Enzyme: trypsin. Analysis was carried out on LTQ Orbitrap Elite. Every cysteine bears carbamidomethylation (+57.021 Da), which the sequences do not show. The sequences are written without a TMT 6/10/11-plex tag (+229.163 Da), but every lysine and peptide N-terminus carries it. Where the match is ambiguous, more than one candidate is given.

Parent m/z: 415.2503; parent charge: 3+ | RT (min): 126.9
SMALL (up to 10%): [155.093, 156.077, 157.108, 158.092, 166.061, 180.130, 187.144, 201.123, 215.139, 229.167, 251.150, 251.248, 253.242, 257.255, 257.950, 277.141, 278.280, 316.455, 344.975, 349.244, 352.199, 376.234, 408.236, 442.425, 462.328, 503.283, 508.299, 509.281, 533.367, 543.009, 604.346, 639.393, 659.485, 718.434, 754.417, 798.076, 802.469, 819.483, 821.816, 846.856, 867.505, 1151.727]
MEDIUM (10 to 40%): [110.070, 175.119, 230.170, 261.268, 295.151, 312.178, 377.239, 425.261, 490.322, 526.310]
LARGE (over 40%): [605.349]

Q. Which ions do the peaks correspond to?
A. 110.070 imm. H; 157.108 y1-H2O; 158.092 y1-NH3; 175.119 y1; 187.144 int. IT-CO; 215.139 int. IT; 230.170 intact tag; 251.150 int. LH; 295.151 y2-NH3; 312.178 y2; 349.244 a1; 352.199 int. TLH; 377.239 b1; 408.236 y3-NH3; 425.261 y3; 462.328 a2; 490.322 b2; 508.299 y4-H2O; 509.281 y4-NH3; 526.310 y4; 605.349 b3; 639.393 y5; 718.434 b4; 754.417 y6; 819.483 b5; 867.505 y7

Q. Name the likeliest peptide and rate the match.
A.
  FLDITLHR	99%

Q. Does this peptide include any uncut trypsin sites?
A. None were missed.